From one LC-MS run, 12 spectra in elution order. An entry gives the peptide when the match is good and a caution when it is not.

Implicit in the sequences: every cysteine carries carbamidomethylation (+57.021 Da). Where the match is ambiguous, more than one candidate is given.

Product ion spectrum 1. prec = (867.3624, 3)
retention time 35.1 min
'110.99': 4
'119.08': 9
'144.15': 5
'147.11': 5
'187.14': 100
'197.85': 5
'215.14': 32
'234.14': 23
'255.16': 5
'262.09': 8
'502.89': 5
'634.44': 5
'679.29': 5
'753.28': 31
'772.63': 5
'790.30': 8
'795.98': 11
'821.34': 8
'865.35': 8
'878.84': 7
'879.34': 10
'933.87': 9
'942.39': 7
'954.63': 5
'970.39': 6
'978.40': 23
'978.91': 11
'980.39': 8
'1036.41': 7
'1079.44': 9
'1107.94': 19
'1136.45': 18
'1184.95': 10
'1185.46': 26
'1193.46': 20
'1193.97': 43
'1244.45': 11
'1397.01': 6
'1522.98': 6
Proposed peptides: {"TLNGGSDAQDGNQPQHN[Deamidated]GESNEDSK": "more likely than not", "TLNGGSDAQDGN[Deamidated]QPQHNGESNEDSK": "less likely", "TLNGGSDAQDGNQPQ[Deamidated]HNGESNEDSK": "less likely", "TLNGGSDAQDGNQ[Deamidated]PQHNGESNEDSK": "less likely"}
Positional isomers that this scan does not fully resolve.
Peak identities, assuming the first:
147.11: y1+
187.14: a2+
215.14: b2+
234.14: y2+
679.29: y6+
795.98: y23+++
821.34: y15++
865.35: y8+
878.84: y16++
879.34: y16++ isotope
933.87: y17-H2O++
942.39: b10-NH3+
978.40: y18++
1079.44: y20++
1107.94: y21++
1136.45: y22++
1184.95: y23-NH3++
1185.46: y23-NH3++ isotope
1193.46: y23++
1193.97: y23++ isotope

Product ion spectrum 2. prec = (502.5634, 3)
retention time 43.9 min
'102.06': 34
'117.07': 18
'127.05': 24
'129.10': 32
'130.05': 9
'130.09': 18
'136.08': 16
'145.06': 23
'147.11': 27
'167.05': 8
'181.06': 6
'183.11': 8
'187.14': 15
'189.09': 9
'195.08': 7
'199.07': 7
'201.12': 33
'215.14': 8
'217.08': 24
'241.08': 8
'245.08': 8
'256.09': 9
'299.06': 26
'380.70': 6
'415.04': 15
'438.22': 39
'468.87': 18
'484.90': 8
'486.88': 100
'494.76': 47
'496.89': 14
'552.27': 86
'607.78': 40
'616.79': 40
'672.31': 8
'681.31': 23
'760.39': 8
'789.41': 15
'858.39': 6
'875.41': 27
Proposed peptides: {"GSEEN[Deamidated]LDEAREQK": "almost certain"}
Intensity explained: 66%
Cleavages seen: 7 of 12
Peak identities:
102.06: imm E
117.07: a2+
127.05: b2-H2O+
129.10: y1-H2O+
130.09: y1-NH3+
145.06: b2+
147.11: y1+
189.09: internal SE-CO
199.07: internal SE-H2O
217.08: internal SE
245.08: internal EN[Deamidated]
256.09: b3-H2O+
380.70: y6++
438.22: y7++
494.76: y8++
496.89: parent-NH3+++
552.27: y9++
607.78: y10-H2O++
616.79: y10++
672.31: y11-H2O++
681.31: y11++
760.39: y6+
858.39: y7-NH3+
875.41: y7+

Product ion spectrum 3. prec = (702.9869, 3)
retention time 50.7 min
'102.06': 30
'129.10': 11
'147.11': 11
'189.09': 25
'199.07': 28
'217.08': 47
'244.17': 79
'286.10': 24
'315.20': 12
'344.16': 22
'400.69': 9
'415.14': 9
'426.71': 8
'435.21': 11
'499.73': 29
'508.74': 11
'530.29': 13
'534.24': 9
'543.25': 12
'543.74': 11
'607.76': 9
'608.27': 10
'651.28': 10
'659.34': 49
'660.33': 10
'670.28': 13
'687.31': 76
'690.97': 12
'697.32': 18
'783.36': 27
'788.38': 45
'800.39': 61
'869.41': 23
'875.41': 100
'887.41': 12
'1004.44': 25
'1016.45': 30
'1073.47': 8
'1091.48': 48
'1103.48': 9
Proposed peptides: {"QGRSEEISESESEETNAPK": "almost certain"}
Intensity explained: 93%
Cleavages seen: 12 of 18
Peak identities:
102.06: imm E
129.10: y1-H2O+
147.11: y1+
189.09: internal SE-CO
199.07: internal SE-H2O
217.08: internal SE
244.17: y2+
315.20: y3+
344.16: b6++
400.69: b7++
435.21: b8-H2O++
499.73: b9-H2O++
508.74: b9++
530.29: y5+
543.25: b10-H2O++
543.74: b10-NH3++
607.76: b11-H2O++
608.27: b11-NH3++
651.28: b12-H2O++
659.34: y6+
670.28: b6-NH3+
687.31: b6+
697.32: parent-NH3+++
783.36: b7-NH3+
788.38: y7+
800.39: b7+
869.41: b8-H2O+
875.41: y8+
887.41: b8+
1004.44: y9+
1016.45: b9+
1073.47: y10-H2O+
1091.48: y10+
1103.48: b10+

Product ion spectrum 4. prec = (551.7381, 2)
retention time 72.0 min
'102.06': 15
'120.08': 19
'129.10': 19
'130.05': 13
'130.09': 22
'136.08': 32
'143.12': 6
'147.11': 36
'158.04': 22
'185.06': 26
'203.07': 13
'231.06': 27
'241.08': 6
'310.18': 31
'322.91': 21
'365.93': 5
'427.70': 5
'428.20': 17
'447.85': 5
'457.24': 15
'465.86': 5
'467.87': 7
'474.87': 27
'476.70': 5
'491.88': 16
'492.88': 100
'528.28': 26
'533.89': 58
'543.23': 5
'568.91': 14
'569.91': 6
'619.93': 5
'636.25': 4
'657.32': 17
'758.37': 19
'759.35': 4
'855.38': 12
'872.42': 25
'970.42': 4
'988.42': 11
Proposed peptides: {"N[Deamidated]DNTEAFYK": "almost certain"}
Intensity explained: 50%
Cleavages seen: 7 of 8
Peak identities:
102.06: imm E
120.08: imm F
129.10: y1-H2O+
130.09: y1-NH3+
136.08: imm Y
147.11: y1+
203.07: a2+
231.06: b2+
310.18: y2+
427.70: y7-H2O++
428.20: y7-NH3++
457.24: y3+
528.28: y4+
543.23: parent-NH3++
657.32: y5+
758.37: y6+
855.38: y7-NH3+
872.42: y7+
970.42: y8-NH3+

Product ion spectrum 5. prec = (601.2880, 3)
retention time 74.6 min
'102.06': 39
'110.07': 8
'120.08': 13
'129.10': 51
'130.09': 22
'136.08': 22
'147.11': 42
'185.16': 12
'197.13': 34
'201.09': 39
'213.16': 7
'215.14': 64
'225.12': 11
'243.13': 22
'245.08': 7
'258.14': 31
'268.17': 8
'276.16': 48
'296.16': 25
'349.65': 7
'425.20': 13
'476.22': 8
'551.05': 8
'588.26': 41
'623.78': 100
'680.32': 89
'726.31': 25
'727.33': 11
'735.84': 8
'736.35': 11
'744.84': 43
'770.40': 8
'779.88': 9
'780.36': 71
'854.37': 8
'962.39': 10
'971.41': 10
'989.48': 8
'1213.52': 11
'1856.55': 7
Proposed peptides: {"ELAQ[Deamidated]IAGRPTEDEDEK": "almost certain"}
Intensity explained: 77%
Cleavages seen: 8 of 15
Peak identities:
102.06: a1+
129.10: y1-H2O+
130.09: y1-NH3+
147.11: y1+
201.09: internal AQ[Deamidated]
215.14: a2+
225.12: b2-H2O+
243.13: b2+
245.08: internal ED
258.14: y2-H2O+
276.16: y2+
296.16: b3-H2O+
425.20: b4-H2O+
588.26: y10++
623.78: y11++
680.32: y12++
735.84: y13-H2O++
744.84: y13++
780.36: y14++
962.39: y8+

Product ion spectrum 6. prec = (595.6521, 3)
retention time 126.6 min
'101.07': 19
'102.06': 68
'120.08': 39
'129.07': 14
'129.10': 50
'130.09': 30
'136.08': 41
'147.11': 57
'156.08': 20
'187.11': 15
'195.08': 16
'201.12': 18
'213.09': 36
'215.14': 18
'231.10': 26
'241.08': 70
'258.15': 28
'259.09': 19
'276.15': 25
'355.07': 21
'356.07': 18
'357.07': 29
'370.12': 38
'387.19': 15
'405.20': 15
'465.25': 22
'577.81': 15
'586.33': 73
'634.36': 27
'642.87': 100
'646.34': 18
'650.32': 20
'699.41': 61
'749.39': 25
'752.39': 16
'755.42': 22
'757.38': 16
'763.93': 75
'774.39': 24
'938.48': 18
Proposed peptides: {"EEELLRLQQLQEEK": "almost certain"}
Intensity explained: 71%
Cleavages seen: 9 of 13
Peak identities:
101.07: imm Q
102.06: a1+
129.10: y1-H2O+
130.09: y1-NH3+
147.11: y1+
231.10: a2+
241.08: b2-H2O+
258.15: y2-H2O+
259.09: b2+
276.15: y2+
370.12: b3-H2O+
387.19: y3-H2O+
405.20: y3+
577.81: y9-NH3++
586.33: y9++
634.36: y10-NH3++
642.87: y10++
646.34: y5+
699.41: y11++
752.39: b6-H2O+
755.42: y12-NH3++
757.38: y6-NH3+
763.93: y12++
774.39: y6+

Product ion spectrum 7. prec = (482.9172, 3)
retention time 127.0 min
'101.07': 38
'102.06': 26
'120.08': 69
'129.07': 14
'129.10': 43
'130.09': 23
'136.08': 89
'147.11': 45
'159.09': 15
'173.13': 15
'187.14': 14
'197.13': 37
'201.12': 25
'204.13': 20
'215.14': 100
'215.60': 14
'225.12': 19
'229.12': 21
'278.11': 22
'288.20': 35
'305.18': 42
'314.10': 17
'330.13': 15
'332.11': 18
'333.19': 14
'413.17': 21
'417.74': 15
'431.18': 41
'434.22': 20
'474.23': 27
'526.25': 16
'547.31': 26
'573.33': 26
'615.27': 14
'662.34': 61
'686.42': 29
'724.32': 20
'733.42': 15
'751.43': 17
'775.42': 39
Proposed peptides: {"VN[Deamidated]DTIQIDLETGK": "almost certain"}
Intensity explained: 43%
Cleavages seen: 9 of 12
Peak identities:
101.07: imm Q
102.06: imm E
129.10: y1-H2O+
130.09: y1-NH3+
147.11: y1+
204.13: y2+
305.18: y3+
314.10: internal N[Deamidated]DT-H2O
330.13: b3+
332.11: internal N[Deamidated]DT
413.17: b4-H2O+
431.18: b4+
434.22: y4+
526.25: b5-H2O+
547.31: y5+
662.34: y6+
775.42: y7+

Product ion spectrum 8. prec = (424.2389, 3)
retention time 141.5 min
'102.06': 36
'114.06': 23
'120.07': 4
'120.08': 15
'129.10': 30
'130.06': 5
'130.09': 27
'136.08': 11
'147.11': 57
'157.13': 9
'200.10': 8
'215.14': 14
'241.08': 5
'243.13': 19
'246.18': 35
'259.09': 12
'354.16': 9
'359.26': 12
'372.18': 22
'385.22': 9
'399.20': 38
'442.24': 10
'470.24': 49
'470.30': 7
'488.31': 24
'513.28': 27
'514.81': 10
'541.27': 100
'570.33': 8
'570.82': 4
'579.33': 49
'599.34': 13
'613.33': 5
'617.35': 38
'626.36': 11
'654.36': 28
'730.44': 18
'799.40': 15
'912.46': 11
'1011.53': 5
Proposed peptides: {"[Acetyl]-AERAALEELVK": "almost certain"}
Intensity explained: 89%
Cleavages seen: 10 of 10
Peak identities:
102.06: imm E
114.06: b1+
129.10: y1-H2O+
130.09: y1-NH3+
147.11: y1+
200.10: b3++
215.14: internal LE-CO
241.08: internal EE-H2O
243.13: internal LE
246.18: y2+
259.09: internal EE
354.16: internal LEE-H2O
359.26: y3+
372.18: internal LEE
399.20: b3+
442.24: a4+
470.24: b4+
470.30: y4-H2O+
488.31: y4+
513.28: a5+
514.81: y9++
541.27: b5+
570.33: y10-H2O++
570.82: y10-NH3++
579.33: y10++
599.34: y5-H2O+
617.35: y5+
626.36: a6+
654.36: b6+
730.44: y6+

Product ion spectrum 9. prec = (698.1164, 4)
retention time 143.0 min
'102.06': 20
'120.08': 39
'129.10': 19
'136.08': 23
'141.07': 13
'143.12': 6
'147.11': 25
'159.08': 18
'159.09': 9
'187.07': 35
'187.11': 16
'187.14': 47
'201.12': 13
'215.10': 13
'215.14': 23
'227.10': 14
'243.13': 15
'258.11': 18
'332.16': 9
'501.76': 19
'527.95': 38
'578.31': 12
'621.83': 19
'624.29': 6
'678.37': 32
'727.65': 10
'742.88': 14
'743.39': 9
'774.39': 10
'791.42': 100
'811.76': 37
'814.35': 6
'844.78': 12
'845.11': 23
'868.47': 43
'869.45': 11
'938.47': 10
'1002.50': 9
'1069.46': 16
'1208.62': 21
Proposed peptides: {"GEAVLRPGLDAEPELSPEEQRVLER": "highly likely"}
Intensity explained: 62%
Cleavages seen: 8 of 24
Peak identities:
102.06: imm E
159.08: a2+
187.07: b2+
201.12: internal LS
215.14: internal EL-CO
227.10: internal EP
243.13: internal EL
258.11: b3+
527.95: y13+++
578.31: y9++
621.83: y10++
678.37: y11++
742.88: y12++
774.39: b15++
791.42: y13++
811.76: y21+++
844.78: y22+++
845.11: y22+++ isotope
868.47: y23+++
1208.62: b12+

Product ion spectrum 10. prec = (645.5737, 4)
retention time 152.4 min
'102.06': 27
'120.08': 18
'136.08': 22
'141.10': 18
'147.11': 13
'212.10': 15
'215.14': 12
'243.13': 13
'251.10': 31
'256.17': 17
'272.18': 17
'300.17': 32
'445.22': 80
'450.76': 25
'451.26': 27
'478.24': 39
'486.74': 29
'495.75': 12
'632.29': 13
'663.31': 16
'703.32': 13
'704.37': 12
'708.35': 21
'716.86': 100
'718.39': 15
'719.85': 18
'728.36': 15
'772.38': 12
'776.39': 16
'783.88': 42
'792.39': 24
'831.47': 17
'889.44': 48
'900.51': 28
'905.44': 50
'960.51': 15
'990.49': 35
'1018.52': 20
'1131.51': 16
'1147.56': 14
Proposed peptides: {"DYERVLELEPNNFEATNELRK": "highly likely"}
Intensity explained: 43%
Cleavages seen: 8 of 20
Peak identities:
102.06: imm E
120.08: imm F
136.08: imm Y
147.11: y1+
251.10: a2+
478.24: y12+++
663.31: b5+
708.35: y12-NH3++
716.86: y12++
772.38: y13-H2O++
776.39: b6+
831.47: y7+
905.44: b7+
960.51: y8+
1018.52: b8+
1147.56: b9+

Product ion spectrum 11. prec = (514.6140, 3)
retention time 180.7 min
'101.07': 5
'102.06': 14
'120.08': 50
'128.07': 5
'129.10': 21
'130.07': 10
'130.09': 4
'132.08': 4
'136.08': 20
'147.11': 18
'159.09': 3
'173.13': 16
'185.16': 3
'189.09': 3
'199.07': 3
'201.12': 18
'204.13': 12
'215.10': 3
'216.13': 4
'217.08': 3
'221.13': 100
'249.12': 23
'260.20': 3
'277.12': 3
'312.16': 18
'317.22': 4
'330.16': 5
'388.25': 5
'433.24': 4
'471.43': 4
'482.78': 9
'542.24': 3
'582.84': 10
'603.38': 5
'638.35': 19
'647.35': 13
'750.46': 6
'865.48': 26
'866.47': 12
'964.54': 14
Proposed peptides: {"TFESLVDFSKALGK": "almost certain"}
Intensity explained: 86%
Cleavages seen: 10 of 13
Peak identities:
102.06: imm E
120.08: imm F
129.10: y1-H2O+
130.09: y1-NH3+
147.11: y1+
173.13: internal SL-CO
189.09: internal ES-CO
199.07: internal ES-H2O
201.12: internal SL
204.13: y2+
215.10: internal VD
216.13: internal SK
217.08: internal ES
221.13: a2+
249.12: b2+
277.12: internal FE
312.16: internal ESL-H2O
317.22: y3+
330.16: internal ESL
388.25: y4+
433.24: y8++
482.78: y9++
582.84: y11++
603.38: y6+
638.35: y12-H2O++
647.35: y12++
750.46: y7+
865.48: y8+
964.54: y9+

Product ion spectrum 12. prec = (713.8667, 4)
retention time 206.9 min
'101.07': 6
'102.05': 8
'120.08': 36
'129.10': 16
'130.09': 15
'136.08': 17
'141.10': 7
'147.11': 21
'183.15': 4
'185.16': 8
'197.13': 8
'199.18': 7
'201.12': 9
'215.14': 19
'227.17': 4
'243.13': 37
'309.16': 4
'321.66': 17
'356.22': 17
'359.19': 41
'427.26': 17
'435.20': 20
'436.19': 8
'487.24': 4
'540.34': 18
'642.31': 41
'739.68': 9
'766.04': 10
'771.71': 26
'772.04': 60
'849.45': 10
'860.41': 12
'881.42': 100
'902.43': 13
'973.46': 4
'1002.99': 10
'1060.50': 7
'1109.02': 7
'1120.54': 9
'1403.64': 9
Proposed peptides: {"IEILAPPNGSVPGDRITFDAFPGEPDK": "highly likely"}
Intensity explained: 77%
Cleavages seen: 9 of 26
Peak identities:
102.05: imm E
120.08: imm F
129.10: y1-H2O+
130.09: y1-NH3+
147.11: y1+
197.13: internal VP
199.18: internal IL-CO
215.14: a2+
227.17: internal IL
243.13: b2+
309.16: internal PPN
321.66: y6++
356.22: b3+
359.19: y3+
427.26: internal EILA
540.34: b5+
642.31: y6+
771.71: y22+++
772.04: y22+++ isotope
860.41: y8+
881.42: y16++
1002.99: y19++

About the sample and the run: Sample species: Homo sapiens. Experimental condition: material: colorectal tissue, microdissected cells (FFPE); clinical group: cancer. Proteins were cut into peptides with trypsin. Dissociation method: HCD.